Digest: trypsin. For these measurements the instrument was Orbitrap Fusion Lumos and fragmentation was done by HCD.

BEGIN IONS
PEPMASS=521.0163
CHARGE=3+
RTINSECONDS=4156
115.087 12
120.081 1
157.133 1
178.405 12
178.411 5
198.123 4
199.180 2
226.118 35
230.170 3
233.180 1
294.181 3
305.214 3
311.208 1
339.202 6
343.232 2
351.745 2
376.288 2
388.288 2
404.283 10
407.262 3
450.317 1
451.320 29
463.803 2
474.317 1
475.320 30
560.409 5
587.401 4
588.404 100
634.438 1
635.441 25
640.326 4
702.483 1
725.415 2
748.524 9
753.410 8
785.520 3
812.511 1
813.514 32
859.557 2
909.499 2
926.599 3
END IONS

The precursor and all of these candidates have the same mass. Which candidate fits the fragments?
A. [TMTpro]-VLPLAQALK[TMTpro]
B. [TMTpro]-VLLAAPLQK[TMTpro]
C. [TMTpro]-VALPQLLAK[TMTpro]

C; [TMTpro]-VALPQLLAK[TMTpro].

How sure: very strong, 99%
Fragment ions:
m/z 588.404: b3
m/z 226.118: internal PQ
m/z 813.514: b5
m/z 475.320: b2
m/z 451.320: y1
m/z 635.441: y3
m/z 404.283: b1
m/z 748.524: y4
m/z 339.202: internal LPQ
m/z 560.409: a3
m/z 198.123: internal PQ-CO
m/z 926.599: b6
m/z 785.520: a5
m/z 305.214: tag ion
m/z 859.557: y5-NH3
m/z 376.288: a1